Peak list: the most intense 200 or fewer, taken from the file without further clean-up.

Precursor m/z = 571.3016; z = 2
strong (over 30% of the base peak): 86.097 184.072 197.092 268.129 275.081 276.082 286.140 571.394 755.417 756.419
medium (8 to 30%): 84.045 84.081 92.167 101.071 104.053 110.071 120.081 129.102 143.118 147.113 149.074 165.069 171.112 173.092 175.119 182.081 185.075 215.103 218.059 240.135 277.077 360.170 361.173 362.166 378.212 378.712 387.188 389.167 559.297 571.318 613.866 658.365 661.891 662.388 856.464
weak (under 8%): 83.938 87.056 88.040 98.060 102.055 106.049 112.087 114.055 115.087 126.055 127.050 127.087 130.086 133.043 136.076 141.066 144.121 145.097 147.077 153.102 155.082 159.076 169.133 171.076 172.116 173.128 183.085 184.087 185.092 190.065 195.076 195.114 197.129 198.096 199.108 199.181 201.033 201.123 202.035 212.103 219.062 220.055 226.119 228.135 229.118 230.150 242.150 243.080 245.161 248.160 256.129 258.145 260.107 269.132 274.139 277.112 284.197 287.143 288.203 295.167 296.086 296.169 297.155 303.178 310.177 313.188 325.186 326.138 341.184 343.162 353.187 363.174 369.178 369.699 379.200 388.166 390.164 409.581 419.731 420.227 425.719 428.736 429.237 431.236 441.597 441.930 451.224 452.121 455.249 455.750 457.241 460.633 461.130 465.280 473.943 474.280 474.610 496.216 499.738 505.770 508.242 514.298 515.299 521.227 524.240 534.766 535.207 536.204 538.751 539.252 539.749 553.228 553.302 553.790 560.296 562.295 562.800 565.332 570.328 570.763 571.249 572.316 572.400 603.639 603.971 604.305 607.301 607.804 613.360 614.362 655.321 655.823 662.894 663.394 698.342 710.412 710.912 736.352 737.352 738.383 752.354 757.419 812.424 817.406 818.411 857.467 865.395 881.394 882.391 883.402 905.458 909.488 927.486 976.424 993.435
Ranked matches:
1) [+42.0106]-ATATPVQQQR, near certain
Modified residues: acetylation on the N-terminus
Molecular formula: C47H80N16O17
Precursor mass error: -0.1 ppm
Intensity explained: 35%
Source protein: Lamin-B1 (Lmnb1, P14733)
Location: 2-11
Species: Mus musculus
Labelled peaks:
y1: 175.119
y2: 303.178
y3: 431.236
y4: 559.297
y5: 658.365
y6: 755.417
y6++: 378.212
y7: 856.464
y7++: 428.736
b1: 114.055
b2: 215.103
b3: 286.140
b4: 387.188
y6-NH3: 738.383
y6-NH3++: 369.699
y7-H2O++: 419.731
y7-NH3++: 420.227
y8-H2O: 909.488
y8-H2O++: 455.249
y9-H2O++: 505.770
b2-H2O: 197.092
b3-H2O: 268.129
b4-H2O: 369.178
a3: 258.145
p-H2O++: 562.295
int. TAT-H2O: 256.129
int. TAT: 274.139
int. PVQ: 325.186
imm Q-NH3: 84.045
imm Q: 101.071
imm R-NH3: 112.087
b2-H2O M+1: 198.096
b3-H2O M+1: 269.132
b3 M+1: 287.143
y6++ M+1: 378.712
y7++ M+1: 429.237
y8-H2O++ M+1: 455.750
y4 M+1: 560.296
p-H2O++ M+1: 562.800
y6 M+1: 756.419
y6 M+2: 757.419
y7 M+1: 857.467

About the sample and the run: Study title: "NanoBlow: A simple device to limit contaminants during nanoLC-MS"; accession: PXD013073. Taxonomy: Mus musculus. Experimental condition: material: brain tryptic digest; dose: 100 ng peptide injected. Peptides were produced with trypsin as the protease. Instrument used: Q Exactive. Fragmentation used: HCD.